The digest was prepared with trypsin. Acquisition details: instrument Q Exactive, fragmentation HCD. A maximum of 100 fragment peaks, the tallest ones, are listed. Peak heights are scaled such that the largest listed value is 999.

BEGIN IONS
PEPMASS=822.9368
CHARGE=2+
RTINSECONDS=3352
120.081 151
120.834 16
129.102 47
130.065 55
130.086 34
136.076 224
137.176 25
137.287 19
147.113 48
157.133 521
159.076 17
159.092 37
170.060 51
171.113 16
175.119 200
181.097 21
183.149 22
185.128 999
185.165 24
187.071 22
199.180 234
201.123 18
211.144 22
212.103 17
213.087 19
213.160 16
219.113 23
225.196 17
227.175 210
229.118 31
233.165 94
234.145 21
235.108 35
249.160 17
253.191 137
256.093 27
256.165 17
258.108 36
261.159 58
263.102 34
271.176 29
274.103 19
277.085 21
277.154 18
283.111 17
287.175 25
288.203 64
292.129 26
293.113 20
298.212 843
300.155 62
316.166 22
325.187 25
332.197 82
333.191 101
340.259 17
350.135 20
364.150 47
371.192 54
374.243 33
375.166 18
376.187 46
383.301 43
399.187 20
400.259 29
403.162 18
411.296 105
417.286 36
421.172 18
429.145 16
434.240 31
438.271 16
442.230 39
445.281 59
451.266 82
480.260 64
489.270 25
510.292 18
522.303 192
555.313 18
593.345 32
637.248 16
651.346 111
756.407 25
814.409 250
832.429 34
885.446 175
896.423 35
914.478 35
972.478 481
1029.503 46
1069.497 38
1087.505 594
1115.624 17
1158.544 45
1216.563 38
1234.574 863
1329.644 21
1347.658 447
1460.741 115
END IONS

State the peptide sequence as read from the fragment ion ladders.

From precursor m/z 822.9368 and charge 2+, the neutral mass comes to 1643.859 Da.

We read the y series from the C-terminus, starting from water plus a proton (19.018):
y1 175.119: +156.101 = R
y2 288.203: +113.084 = L/I
y3 451.266: +163.063 = Y
y4 522.303: +71.037 = A
y5 651.346: +129.043 = E
y6 814.409: +163.063 = Y
y7 885.446: +71.037 = A
y8 972.478: +87.032 = S
y9 1087.505: +115.027 = D
y10 1234.574: +147.069 = F
y11 1347.658: +113.084 = L/I
y12 1460.741: +113.083 = L/I
Interval from the last y ion to the full peptide (MH+): 184.13 = possibly A + L/I

b series, reading in from the N-terminus, initial value a proton (1.007):
b2 185.128: +184.121 = possibly A + L/I
b3 298.212: +113.084 = L/I
b4 411.296: +113.084 = L/I

Putting the steps together: {184.121}LLFDSAYEAYLR. This is not a full sequence. Each L may be isoleucine.

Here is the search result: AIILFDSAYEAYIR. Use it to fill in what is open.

184.121 = AI (calculated 184.121)
The whole peptide comes to 1643.856 Da, against 1643.859 measured.

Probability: 0.99
Peak identities:
120.081  immonium F
136.076  immonium Y
157.133  a2
159.076  int SA
175.119  y1
185.128  b2
199.180  int II-CO
227.175  int II
233.165  int LF-CO
235.108  int AY
249.160  int YI-CO
256.093  int DSA-H2O
261.159  int LF
263.102  int FD
271.176  y2-NH3
274.103  int DSA
277.154  int YI
288.203  y2
293.113  int YE
298.212  b3
340.259  int IIL
350.135  int FDS
364.150  int AYE
374.243  int ILF
376.187  int LFD
383.301  a4
411.296  b4
421.172  int FDSA
434.240  y3-NH3
451.266  y3
489.270  int ILFD
522.303  y4
651.346  y5
814.409  y6
885.446  y7
972.478  y8
1069.497  y9-H2O
1087.505  y9
1216.563  y10-H2O
1234.574  y10
1329.644  y11-H2O
1347.658  y11
1460.741  y12
Apparently also in the isolation window: LAIDAASTEM[Oxidation]YQEDGTYLFWK [z=3] - y1 147.113, y2 333.191, y3 480.260, b6 555.313, y4 593.345, y5 756.407, y7 914.478, y8 1029.503, y9 1158.544